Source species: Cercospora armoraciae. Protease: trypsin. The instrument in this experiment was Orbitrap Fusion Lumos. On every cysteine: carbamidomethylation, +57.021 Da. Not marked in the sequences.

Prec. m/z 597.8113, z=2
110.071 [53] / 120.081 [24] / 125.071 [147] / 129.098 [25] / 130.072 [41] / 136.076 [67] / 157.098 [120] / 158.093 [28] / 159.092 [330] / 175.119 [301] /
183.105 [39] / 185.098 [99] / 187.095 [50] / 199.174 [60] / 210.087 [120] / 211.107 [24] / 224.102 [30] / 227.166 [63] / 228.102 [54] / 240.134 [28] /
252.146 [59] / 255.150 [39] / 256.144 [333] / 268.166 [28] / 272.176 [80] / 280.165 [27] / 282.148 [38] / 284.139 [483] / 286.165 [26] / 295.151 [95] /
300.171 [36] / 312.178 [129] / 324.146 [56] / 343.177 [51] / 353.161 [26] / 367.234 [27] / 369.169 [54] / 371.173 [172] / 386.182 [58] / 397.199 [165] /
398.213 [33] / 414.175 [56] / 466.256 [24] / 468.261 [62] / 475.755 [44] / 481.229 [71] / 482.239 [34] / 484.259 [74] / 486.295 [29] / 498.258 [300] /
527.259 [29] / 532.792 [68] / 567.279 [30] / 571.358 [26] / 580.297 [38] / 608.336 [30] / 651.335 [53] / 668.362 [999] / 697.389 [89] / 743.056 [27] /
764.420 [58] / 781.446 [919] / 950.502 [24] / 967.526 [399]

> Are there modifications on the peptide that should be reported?
Yes, the peptide is modified: carbamylation on the N-terminus.

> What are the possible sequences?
{"[+43.0058]-SPWLAVWHR": "probable"}

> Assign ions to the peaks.
668.362 (y5+), 781.446 (y6+), 284.139 (internal PW), 967.526 (y7+), 256.144 (internal PW-CO), 159.092 (imm W), 175.119 (y1+), 498.258 (y3+), 312.178 (y2+), 210.087 (b2-H2O+), 295.151 (y2-NH3+), 272.176 (internal WL-CO), 481.229 (y3-NH3+), 532.792 (y8++), 468.261 (internal PWLA), 386.182 (a3+), 764.420 (y6-NH3+), 414.175 (b3+), 324.146 (internal WH), 651.335 (y5-NH3+), 110.071 (imm H), 475.755 (y7-NH3++), 300.171 (internal WL), 527.259 (b4+), 158.093 (y1-NH3+), 950.502 (y7-NH3+)